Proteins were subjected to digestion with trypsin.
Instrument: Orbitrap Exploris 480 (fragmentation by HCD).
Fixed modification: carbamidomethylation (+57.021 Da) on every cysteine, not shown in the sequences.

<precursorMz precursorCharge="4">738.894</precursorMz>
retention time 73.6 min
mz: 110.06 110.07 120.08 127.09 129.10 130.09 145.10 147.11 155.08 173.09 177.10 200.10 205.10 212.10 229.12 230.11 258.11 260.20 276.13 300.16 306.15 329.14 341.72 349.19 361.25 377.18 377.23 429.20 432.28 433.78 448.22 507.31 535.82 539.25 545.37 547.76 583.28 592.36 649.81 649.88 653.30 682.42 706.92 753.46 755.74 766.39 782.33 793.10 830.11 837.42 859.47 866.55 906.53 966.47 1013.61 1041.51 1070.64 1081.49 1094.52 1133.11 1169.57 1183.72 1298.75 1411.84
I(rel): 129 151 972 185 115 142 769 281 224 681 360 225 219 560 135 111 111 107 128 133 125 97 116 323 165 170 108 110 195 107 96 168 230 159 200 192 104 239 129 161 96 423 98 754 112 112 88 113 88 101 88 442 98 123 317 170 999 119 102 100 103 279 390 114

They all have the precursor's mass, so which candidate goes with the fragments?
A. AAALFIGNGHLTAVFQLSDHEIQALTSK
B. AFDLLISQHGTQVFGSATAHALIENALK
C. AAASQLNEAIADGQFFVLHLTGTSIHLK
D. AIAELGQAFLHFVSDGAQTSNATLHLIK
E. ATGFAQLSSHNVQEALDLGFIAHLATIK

It is E, ATGFAQLSSHNVQEALDLGFIAHLATIK.

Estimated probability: 99%
Peak labels: 110.07 immonium H; 120.08 immonium F; 129.10 y1-H2O; 130.09 y1-NH3; 145.10 a2; 147.11 y1; 155.08 b2-H2O; 173.09 b2; 177.10 internal-GF-CO; 200.10 internal-AQ; 205.10 internal-GF; 212.10 b3-H2O; 229.12 internal-LD; 230.11 b3; 258.11 internal-QE; 260.20 y2; 276.13 internal-GFA; 300.16 internal-ALD; 306.15 internal-TGF; 329.14 internal-QEA; 341.72 y6 2+; 349.19 a4; 361.25 y3; 377.18 b4; 377.23 y7 2+; 429.20 internal-EALD; 432.28 y4; 433.78 y8 2+; 448.22 b5; 507.31 y9 2+; 535.82 y10 2+; 545.37 y5; 592.36 y11 2+; 649.88 y12 2+; 682.42 y6; 753.46 y7; 793.10 y22 3+; 859.47 y24 3+; 866.55 y8; 1013.61 y9; 1070.64 y10; 1183.72 y11; 1298.75 y12; 1411.84 y13